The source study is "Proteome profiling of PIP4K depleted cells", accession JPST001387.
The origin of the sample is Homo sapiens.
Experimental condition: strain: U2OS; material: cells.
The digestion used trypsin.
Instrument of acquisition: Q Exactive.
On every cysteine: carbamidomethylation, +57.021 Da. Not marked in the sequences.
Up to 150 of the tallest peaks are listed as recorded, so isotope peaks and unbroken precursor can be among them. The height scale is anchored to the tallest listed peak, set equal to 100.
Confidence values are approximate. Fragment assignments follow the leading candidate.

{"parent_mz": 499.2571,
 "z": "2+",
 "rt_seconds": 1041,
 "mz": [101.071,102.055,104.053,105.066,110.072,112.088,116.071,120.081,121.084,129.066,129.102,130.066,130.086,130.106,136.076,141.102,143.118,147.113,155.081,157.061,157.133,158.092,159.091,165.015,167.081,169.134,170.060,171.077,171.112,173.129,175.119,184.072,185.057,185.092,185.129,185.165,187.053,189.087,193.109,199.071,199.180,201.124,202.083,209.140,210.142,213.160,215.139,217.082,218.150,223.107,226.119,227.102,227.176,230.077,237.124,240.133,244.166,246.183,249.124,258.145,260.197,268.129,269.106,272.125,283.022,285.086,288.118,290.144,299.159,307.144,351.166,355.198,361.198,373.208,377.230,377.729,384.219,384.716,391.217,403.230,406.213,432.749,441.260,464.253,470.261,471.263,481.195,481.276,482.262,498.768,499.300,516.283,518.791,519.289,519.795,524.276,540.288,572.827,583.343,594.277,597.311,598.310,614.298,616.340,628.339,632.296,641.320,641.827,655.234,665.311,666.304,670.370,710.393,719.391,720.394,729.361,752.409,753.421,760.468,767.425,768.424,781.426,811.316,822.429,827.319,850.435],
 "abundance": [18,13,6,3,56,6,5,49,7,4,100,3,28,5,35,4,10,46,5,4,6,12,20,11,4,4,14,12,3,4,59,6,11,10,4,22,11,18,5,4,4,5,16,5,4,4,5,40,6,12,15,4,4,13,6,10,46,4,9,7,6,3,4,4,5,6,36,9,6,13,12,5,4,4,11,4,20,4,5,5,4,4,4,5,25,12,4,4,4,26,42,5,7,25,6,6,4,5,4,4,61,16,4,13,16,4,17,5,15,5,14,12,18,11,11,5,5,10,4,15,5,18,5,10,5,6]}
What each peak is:
- y1, 175.119
- y2, 290.144
- y3, 403.230
- y4, 540.288
- y5, 597.311
- y5++, 299.159
- y6, 710.393
- y7, 781.426
- y7++, 391.217
- b2, 217.082
- b3, 288.118
- y1-NH3, 158.092
- b2-H2O, 199.071
- a2, 189.087
- imm(H), 110.072
- imm(R-NH3), 112.088
- y5 isotope, 598.310
Putative peptide: TDAIGHLDR (prob. 99%)
Molecular formula: C41H68N14O15 | Calculated mass: 996.4989 Da | Error: +0.8 ppm | Share of listed intensity explained: 24% | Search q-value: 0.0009 | Source protein: Interleukin enhancer-binding factor 3 (ILF3, Q12906) | Position in protein: 300-308 | Measured neutral mass: 996.500 Da | Peptide ends: one end was not made by the enzyme | Order not shown by the fragments: T1-D2